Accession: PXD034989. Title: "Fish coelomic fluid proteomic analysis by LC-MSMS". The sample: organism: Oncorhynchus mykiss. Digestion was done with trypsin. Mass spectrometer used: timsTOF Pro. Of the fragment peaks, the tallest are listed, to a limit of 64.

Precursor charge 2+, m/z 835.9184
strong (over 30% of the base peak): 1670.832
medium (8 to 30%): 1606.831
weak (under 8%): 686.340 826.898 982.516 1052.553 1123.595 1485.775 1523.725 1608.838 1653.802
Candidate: WIM(+15.99)TAAHNLVQQDK
Reliability: about even, 60%
Not ruled out: -
Assigned peaks:
m/z 686.340: y12²⁺
m/z 826.898: precursor-H2O²⁺
m/z 1052.553: y9
m/z 1123.595: y10
m/z 1670.832: precursor